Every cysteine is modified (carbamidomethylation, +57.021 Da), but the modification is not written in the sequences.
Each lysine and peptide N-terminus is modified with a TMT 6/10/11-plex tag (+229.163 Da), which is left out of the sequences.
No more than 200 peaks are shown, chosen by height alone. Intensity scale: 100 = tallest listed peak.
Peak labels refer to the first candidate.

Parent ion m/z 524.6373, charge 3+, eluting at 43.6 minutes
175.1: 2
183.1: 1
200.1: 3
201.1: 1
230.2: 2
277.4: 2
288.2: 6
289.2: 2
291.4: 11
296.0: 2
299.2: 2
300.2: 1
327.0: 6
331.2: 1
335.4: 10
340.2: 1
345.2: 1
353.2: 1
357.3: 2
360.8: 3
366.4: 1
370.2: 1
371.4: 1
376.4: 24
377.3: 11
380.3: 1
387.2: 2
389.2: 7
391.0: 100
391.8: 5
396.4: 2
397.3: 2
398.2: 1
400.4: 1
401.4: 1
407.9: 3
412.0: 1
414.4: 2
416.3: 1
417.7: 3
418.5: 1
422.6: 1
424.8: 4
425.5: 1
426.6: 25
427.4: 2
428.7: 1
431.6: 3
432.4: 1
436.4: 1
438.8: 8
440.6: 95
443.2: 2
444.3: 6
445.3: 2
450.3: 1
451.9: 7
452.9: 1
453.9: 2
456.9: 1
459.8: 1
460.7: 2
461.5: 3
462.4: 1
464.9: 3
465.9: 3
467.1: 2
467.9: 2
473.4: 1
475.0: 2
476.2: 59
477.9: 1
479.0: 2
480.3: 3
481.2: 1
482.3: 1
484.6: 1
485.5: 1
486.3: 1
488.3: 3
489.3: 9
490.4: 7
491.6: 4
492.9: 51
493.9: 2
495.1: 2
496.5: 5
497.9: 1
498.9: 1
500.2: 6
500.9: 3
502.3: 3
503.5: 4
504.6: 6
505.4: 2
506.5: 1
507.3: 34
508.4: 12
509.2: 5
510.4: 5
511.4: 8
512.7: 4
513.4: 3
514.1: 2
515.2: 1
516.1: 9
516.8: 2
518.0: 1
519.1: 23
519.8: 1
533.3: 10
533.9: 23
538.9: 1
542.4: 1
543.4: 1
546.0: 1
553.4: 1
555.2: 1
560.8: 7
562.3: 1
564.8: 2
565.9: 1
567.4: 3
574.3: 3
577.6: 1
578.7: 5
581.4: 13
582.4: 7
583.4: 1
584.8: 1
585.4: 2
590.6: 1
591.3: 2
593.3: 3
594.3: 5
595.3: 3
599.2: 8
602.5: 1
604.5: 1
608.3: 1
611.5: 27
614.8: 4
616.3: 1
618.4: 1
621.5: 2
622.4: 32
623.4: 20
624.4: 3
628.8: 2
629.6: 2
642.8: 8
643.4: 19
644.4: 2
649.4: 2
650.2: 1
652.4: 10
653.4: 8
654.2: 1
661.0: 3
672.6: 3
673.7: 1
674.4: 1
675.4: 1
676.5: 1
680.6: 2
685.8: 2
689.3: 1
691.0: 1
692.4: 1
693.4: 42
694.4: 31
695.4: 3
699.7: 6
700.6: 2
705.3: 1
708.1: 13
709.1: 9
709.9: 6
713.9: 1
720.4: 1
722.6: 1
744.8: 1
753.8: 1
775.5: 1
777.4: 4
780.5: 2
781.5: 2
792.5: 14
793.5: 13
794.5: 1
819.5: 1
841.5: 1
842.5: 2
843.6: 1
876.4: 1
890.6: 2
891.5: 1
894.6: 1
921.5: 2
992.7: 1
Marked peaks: 291.4 b3^2 | 376.4 y1 | 391.0 b5^2 | 440.6 b6^2 | 444.3 b2 | 445.3 b2 M+1 | 476.2 b7^2 | 489.3 y2-H2O | 507.3 y2 | 508.4 y2 M+1 | 533.3 b8^2 | 581.4 b3 | 622.4 y3 | 652.4 b4 | 693.4 y4 | 792.5 y5
Top candidate: TLHAQVADMK
Chance of being right: 0.99
Molecular formula: C63[13C]8H120N16[15N]2O19S | Precursor error: -0.4 ppm | Explained intensity: 41% | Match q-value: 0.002 | From protein: Myosin-9 (MYH9, P35579) | Location: 1361-1370 | Taxon: Homo sapiens | Neutral mass: 1570.890 Da

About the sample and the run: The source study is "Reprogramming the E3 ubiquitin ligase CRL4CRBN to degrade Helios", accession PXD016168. Organism: Homo sapiens. Experimental condition: run type: fraction series; strain: Jurkat; material: cells; health: T-cell acute lymphoblastic leukemia cell line; time: 4 hours; tmt channels: vehicle (DMSO) x3, ALV1 1 µM, ALV2 1 µM; fraction: 15. The peptides come from proteins digested with trypsin. Instrument and fragmentation method: Orbitrap Fusion Lumos, CID. Low-resolution MS/MS; allow 0.5 m/z on fragment masses.